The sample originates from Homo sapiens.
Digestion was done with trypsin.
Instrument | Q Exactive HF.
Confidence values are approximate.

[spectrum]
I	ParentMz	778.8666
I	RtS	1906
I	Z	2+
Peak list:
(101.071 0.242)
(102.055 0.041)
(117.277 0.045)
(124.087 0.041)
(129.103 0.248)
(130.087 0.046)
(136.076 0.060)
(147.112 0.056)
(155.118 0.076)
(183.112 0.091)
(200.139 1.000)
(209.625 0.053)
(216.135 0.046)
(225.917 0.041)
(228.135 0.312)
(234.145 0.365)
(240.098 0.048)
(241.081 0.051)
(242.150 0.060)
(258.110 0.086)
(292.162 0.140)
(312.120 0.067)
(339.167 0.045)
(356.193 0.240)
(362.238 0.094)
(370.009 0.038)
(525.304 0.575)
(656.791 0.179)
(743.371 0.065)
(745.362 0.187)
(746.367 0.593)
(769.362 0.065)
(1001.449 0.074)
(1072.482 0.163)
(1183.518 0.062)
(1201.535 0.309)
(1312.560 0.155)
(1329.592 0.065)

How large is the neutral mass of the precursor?
1555.719 Da, obtained as 2 × (m/z − 1.00728).

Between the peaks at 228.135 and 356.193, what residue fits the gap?
gap=128.058; residue=glutamine (Q); residue mass=128.059

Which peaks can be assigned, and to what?
y(1) at 147.112, y(2) at 234.145, y(3) at 362.238, y(4) at 525.304, y(5) at 743.371, y(7) at 1001.449, y(8) at 1072.482, y(9) at 1201.535, y(10) at 1329.592, b(2) at 228.135, b(3) at 356.193, y(1)-H2O at 129.103, y(1)-NH3 at 130.087, y(2)-H2O at 216.135, y(9)-H2O at 1183.518, y(10)-NH3 at 1312.560, y(10)-NH3^2+ at 656.791, b(3)-NH3 at 339.167, a(2) at 200.139, int QE-H2O at 240.098, int LQ at 242.150, int QE at 258.110, int YK at 292.162, imm Q at 101.071, imm E at 102.055, imm Y at 136.076

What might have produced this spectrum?
#1 NLQEAEEW(+31.99)YKSK, fairly confident

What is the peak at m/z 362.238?
It is y(3) at m/z 362.238: the last 3 residues (KSK), charge 1+.

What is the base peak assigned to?
m/z: 200.139 | Ion: a(2) | Description: the first 2 residues (NL), charge 1+, minus CO